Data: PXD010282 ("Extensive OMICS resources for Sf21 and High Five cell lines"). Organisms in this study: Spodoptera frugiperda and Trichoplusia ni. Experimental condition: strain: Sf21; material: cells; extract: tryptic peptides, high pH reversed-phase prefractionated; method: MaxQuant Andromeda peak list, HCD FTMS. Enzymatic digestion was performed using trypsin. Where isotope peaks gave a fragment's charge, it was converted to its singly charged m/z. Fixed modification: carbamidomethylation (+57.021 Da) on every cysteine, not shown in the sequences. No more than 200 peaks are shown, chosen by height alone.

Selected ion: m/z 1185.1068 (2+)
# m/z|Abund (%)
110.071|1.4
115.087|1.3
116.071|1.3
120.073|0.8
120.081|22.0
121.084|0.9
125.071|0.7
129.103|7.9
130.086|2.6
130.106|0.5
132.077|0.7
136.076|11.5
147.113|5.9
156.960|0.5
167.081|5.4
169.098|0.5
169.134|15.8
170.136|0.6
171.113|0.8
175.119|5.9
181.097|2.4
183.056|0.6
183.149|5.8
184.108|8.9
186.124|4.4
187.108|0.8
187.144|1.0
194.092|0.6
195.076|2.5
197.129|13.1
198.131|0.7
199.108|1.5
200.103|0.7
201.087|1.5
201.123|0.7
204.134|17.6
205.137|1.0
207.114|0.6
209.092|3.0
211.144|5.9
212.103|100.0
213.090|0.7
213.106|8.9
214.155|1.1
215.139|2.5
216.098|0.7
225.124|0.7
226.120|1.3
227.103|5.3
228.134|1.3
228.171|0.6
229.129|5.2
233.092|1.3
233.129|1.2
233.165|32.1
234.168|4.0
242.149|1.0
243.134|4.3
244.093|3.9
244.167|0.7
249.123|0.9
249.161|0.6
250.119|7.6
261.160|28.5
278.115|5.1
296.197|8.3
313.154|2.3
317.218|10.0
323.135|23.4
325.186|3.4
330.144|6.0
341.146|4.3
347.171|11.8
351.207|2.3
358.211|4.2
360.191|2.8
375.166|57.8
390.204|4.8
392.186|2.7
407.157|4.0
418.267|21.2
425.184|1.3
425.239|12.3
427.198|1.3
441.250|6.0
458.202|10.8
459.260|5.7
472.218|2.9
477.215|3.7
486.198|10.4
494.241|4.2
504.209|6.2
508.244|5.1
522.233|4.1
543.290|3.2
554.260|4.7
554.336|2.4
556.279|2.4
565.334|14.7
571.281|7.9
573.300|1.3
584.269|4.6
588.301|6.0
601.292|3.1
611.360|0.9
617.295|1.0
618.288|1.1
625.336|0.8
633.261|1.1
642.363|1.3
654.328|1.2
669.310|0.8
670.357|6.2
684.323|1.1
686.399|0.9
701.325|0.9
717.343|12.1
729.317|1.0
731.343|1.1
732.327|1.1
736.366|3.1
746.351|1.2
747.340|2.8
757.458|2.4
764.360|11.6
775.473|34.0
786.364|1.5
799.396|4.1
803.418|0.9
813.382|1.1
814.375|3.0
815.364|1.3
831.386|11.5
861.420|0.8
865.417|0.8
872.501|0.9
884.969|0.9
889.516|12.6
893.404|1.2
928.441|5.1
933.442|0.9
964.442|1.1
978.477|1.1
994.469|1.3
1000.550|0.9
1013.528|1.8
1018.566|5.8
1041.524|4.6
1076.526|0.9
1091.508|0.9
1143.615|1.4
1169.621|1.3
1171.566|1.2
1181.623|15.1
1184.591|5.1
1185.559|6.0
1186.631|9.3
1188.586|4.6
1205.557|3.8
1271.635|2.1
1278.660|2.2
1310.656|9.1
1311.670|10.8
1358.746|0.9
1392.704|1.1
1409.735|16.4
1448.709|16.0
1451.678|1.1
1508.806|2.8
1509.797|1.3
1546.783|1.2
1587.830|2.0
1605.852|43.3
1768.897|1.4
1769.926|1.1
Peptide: FLEPNYPVVEYENPLFTLGK, 99%
PTMs: none
Error: -0.0 ppm
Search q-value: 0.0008
Precursor neutral mass: 2368.199 Da
Peak labels:
147.113,y1
204.134,y2
317.218,y3
418.267,y4
565.334,y5
775.473,y7
889.516,y8
1018.566,y9
1181.623,y10
1310.656,y11
1409.735,y12
1508.806,y13
1605.852,y14
1768.897,y15
884.969,y15 2+
261.160,b2
390.204,b3
601.292,b5
764.360,b6
861.420,b7
1188.586,b10
129.103,y1-H2O
130.086,y1-NH3
186.124,y2-H2O
187.108,y2-NH3
757.458,y7-H2O
1000.550,y9-H2O
1392.704,y12-NH3
1587.830,y14-H2O
584.269,b5-NH3
746.351,b6-H2O
747.340,b6-NH3
1171.566,b10-NH3
233.165,a2
573.300,a5
736.366,a6
296.197,PVV internal
323.135,EPN-H2O internal
325.186,NPL internal
341.146,EPN internal
358.211,PLF internal
360.191,YPV internal
375.166,PNY internal
407.157,YEN internal
425.239,PVVE internal
459.260,YPVV internal
472.218,PNYP internal
504.209,EPNY internal
588.301,PVVEY internal
670.357,PNYPVV internal
717.343,PVVEYE internal
120.081,F immonium
136.076,Y immonium
121.084,F immonium isotope
130.106,y1-H2O isotope
205.137,y2 isotope
234.168,a2 isotope
1311.670,y11 isotope
1509.797,y13 isotope